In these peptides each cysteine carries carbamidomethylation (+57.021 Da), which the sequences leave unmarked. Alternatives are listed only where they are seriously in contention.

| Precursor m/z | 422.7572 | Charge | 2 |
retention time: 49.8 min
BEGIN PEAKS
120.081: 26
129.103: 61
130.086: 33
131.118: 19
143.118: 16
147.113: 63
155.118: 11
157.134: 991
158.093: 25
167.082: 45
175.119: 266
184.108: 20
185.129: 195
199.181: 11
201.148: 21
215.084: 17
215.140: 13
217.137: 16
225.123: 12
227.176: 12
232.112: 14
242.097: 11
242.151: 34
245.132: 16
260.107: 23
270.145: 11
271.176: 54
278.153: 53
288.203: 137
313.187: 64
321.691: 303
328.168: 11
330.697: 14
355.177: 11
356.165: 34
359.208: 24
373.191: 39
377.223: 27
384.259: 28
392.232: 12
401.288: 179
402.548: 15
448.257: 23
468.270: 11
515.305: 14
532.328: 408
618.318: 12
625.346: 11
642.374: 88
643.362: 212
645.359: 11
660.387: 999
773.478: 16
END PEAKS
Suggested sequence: AIQMLLR
Reliability: 0.99
Precursor mass error: -0.2 ppm
Intensity explained: 79%
Backbone bonds with an ion: 6 of 6
Neutral mass: 843.500 Da
Peak labels: 157.134 = a2 | 158.093 = y1-NH3 | 175.119 = y1 | 185.129 = b2 | 199.181 = internal LL-CO | 217.137 = internal ML-CO | 227.176 = internal LL | 232.112 = internal QM-CO | 242.151 = internal IQ | 245.132 = internal ML | 260.107 = internal QM | 271.176 = y2-NH3 | 288.203 = y2 | 313.187 = b3 | 330.697 = y5^2 | 373.191 = internal IQM | 384.259 = y3-NH3 | 401.288 = y3 | 515.305 = y4-NH3 | 532.328 = y4 | 643.362 = y5-NH3 | 660.387 = y5 | 773.478 = y6

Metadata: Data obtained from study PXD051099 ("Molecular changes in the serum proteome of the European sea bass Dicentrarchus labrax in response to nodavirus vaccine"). The sample under study is from Dicentrarchus labrax. The protease used was trypsin. MS/MS acquired on Orbitrap Exploris 480.